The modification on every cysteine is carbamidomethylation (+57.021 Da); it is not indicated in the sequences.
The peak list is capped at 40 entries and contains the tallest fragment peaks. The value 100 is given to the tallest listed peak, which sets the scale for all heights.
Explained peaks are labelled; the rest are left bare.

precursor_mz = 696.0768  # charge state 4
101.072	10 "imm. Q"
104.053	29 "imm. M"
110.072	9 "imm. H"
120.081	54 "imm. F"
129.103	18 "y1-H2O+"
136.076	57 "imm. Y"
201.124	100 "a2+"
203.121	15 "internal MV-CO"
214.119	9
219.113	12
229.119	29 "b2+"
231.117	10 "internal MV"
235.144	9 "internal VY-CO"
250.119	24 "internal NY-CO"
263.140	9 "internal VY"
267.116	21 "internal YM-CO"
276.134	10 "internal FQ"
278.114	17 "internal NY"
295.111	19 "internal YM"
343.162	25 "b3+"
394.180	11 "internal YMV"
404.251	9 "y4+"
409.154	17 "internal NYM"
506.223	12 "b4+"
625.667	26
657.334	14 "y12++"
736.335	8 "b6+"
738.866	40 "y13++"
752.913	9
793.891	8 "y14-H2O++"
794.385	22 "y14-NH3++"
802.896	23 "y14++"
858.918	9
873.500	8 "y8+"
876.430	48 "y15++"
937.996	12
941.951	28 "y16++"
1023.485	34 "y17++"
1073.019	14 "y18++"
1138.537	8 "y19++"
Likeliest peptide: DLNYMVYMFQYDSTHGKFHGTVK
Posterior probability: 0.99
Could also be: n/a
Chemical formula: C127H181N31O36S2
Error: +1.9 ppm
Matched intensity: 91%
Protein match: Glyceraldehyde-3-phosphate dehydrogenase (GAPDH, P04406)
Position in protein: 39-61
Species: Homo sapiens
Precursor neutral mass: 2780.278 Da

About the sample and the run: Origin (species): Homo sapiens. Experimental condition: extract: K-GG peptide immunoprecipitation. Fragmented by HCD.